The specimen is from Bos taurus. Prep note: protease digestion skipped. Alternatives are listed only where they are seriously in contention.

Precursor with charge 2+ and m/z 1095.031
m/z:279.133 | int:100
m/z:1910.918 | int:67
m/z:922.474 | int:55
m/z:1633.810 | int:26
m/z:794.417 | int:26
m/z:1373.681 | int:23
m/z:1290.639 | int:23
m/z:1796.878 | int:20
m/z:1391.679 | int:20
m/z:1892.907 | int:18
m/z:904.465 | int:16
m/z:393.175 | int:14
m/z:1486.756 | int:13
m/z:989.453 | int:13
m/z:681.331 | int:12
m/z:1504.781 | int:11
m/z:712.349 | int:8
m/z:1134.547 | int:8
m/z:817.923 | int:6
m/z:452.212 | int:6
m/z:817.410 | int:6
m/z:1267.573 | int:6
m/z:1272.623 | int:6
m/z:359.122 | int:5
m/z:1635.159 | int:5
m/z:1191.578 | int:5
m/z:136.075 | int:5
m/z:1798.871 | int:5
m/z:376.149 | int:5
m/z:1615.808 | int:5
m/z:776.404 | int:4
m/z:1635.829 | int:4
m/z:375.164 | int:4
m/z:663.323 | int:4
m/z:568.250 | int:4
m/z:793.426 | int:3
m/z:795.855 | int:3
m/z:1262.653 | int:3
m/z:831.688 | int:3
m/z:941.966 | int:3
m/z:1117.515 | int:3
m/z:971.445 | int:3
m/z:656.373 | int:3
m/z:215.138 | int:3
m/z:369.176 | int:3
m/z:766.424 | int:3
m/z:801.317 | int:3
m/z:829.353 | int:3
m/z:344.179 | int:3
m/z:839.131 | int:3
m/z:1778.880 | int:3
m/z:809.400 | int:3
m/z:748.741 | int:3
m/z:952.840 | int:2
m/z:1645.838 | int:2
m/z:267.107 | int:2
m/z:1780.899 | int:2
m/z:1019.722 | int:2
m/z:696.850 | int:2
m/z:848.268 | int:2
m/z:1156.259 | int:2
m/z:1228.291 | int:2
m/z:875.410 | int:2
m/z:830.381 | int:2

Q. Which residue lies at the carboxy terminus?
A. It is tyrosine (Y).

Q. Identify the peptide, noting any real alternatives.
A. EHGPFLIQPDGVTLEYNPY
Estimated confidence: confident
Next best: nothing close

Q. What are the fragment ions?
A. imm(Y) (136.075) | int(TL) (215.138) | b2+ (267.107) | y2+ (279.133) | int(TLE) (344.179) | int(PDGV) (369.176) | y3-H2O+ (375.164) | y3-NH3+ (376.149) | y3+ (393.175) | b5+ (568.250) | b6-H2O+ (663.323) | b6+ (681.331) | a7+ (766.424) | b7-H2O+ (776.404) | b7+ (794.417) | b15++ (817.410) | b8-H2O+ (904.465) | b8+ (922.474) | b10-NH3+ (1117.515) | b10+ (1134.547) | b11+ (1191.578) | a12+ (1262.653) | y11+ (1267.573) | b12-H2O+ (1272.623) | b12+ (1290.639) | b13-H2O+ (1373.681) | b13+ (1391.679) | b14-H2O+ (1486.756) | b14+ (1504.781) | b15-H2O+ (1615.808) | b15+ (1633.810) | b16-H2O+ (1778.880) | b16+ (1796.878) | b17-H2O+ (1892.907) | b17+ (1910.918)

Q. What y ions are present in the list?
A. y2, y3 and y11.

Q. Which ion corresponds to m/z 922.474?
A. Peak at m/z 922.474, assigned b8+: the first 8 residues (EHGPFLIQ), charge 1+.

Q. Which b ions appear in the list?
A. b2, b5, b6, b7, b8, b10, b11, b12, b13, b14, b15, b16 and b17.